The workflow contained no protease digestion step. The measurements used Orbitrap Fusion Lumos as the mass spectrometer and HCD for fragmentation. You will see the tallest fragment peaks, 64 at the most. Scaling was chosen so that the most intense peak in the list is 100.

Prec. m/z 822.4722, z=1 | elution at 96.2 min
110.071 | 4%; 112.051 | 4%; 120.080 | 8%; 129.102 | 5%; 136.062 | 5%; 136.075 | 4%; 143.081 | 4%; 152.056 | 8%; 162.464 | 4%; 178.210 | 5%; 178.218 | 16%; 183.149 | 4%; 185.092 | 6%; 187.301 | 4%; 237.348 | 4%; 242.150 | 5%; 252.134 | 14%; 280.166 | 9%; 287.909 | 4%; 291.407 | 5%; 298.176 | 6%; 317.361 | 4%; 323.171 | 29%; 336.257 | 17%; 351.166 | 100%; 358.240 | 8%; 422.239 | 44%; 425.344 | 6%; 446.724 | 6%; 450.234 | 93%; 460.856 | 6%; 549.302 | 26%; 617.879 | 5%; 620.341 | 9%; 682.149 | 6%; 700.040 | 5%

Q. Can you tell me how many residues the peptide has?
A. The peptide is 9 residues long.

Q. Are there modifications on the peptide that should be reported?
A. Yes. Modification entry: cyclisation to pyroglutamate on the N-terminus.

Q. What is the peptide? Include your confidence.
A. [-17.0265]-QPAAVVAAL (confidence 95%)

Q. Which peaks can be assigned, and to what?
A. b4 (351.166), b5 (450.234), b6 (549.302), b7 (620.341), a3 (252.134), a4 (323.171), a5 (422.239), int(AA) (143.081), int(AAV) (242.150)

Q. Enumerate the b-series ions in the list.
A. b4, b5, b6 and b7.

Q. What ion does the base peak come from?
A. m/z 351.166 is b4: the first 4 residues (QPAA), charge 1+.